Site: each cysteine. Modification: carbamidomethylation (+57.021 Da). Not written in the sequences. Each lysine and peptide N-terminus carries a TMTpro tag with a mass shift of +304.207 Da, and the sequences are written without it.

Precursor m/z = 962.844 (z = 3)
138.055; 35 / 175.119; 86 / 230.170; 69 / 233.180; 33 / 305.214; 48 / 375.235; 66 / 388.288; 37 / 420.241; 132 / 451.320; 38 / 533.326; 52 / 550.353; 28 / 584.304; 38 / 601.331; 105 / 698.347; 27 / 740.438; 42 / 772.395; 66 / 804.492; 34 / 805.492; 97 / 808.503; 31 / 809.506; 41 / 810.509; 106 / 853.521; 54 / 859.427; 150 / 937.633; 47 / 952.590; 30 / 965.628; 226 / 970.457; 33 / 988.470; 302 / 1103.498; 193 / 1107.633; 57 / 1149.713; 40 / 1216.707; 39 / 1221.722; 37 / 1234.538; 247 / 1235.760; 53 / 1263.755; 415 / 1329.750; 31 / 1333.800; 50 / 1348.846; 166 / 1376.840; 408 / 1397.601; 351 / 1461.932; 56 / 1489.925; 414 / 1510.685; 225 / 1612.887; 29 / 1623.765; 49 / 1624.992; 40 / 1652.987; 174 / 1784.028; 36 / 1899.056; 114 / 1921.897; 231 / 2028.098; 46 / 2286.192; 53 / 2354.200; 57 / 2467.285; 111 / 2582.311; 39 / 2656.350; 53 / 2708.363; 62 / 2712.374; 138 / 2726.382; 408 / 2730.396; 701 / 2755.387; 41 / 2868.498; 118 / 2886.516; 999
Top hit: DLKPSNILYMDESGNPESIR, secure
Elemental formula: C113[13C]14H206N28[15N]4O41S; Matched intensity: 71%; Bond coverage: 15 of 19; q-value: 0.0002; Organism: Rattus norvegicus
Fragment assignments:
138.055; 35 ? / 175.119; 86 y1 / 230.170; 69 ? / 233.180; 33 ? / 305.214; 48 intact tag / 375.235; 66 y3 / 388.288; 37 ? / 420.241; 132 b1 / 451.320; 38 ? / 533.326; 52 b2 / 550.353; 28 ? / 584.304; 38 y5-NH3 / 601.331; 105 y5 / 698.347; 27 y6-NH3 / 740.438; 42 ? / 772.395; 66 y7 / 804.492; 34 ? / 805.492; 97 ? / 808.503; 31 ? / 809.506; 41 ? / 810.509; 106 ? / 853.521; 54 ? / 859.427; 150 y8 / 937.633; 47 a3 / 952.590; 30 ? / 965.628; 226 b3 / 970.457; 33 y9-H2O / 988.470; 302 y9 / 1103.498; 193 y10 / 1107.633; 57 ? / 1149.713; 40 b5 / 1216.707; 39 ? / 1221.722; 37 ? / 1234.538; 247 y11 / 1235.760; 53 a6 / 1263.755; 415 b6 / 1329.750; 31 ? / 1333.800; 50 ? / 1348.846; 166 a7 / 1376.840; 408 b7 / 1397.601; 351 y12 / 1461.932; 56 a8 / 1489.925; 414 b8 / 1510.685; 225 y13 / 1612.887; 29 ? / 1623.765; 49 y14 / 1624.992; 40 a9 / 1652.987; 174 b9 / 1784.028; 36 b10 / 1899.056; 114 b11 / 1921.897; 231 y17 / 2028.098; 46 b12 / 2286.192; 53 b15 / 2354.200; 57 y18 / 2467.285; 111 y19 / 2582.311; 39 b18-NH3 / 2656.350; 53 ? / 2708.363; 62 ? / 2712.374; 138 ? / 2726.382; 408 ? / 2730.396; 701 ? / 2755.387; 41 ? / 2868.498; 118 ? / 2886.516; 999 precursor

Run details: The sample originates from Rattus norvegicus. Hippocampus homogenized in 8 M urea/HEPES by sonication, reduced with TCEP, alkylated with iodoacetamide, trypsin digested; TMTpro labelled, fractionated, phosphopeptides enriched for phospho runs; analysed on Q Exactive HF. The sample: material: hippocampus; time: young adult (8 weeks old at start); tmt mix: ethanol gavage and water gavage rats; fraction: 3. Protein cleavage by trypsin. The instrument in this experiment was Q Exactive HF.